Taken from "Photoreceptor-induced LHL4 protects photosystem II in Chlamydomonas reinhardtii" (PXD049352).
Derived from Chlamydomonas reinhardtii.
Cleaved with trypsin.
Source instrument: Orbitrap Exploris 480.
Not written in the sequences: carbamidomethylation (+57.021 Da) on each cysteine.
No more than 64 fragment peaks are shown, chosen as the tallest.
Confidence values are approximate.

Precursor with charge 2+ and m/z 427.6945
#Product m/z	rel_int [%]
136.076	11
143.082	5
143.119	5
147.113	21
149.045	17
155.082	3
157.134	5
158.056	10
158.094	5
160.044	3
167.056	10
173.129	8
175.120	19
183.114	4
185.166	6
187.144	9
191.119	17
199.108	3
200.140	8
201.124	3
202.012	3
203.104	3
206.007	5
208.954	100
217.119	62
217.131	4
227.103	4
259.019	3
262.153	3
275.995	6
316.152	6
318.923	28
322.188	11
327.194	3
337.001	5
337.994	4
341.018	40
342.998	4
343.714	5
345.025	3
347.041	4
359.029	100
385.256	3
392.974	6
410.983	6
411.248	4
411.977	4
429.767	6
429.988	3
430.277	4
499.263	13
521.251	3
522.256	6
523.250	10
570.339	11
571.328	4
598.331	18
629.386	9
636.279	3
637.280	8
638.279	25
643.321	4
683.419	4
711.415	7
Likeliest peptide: AFDCVSR (high)
Mods: only the fixed ones
Formula: C35H55N11O12S
Calculated monoisotopic mass: 853.3752 Da
Mass error: -0.9 ppm
Bond coverage: 4 of 6
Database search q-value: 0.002
Species: Chlamydomonas reinhardtii
Neutral mass: 853.374 Da
Residues the ladder does not order: A1-F2, C4-V5
What each peak is: y(1)-NH3 (158.094), y(1) (175.120), a(2) (191.119), y(2) (262.153), y(4) (521.251), y(5) (636.279)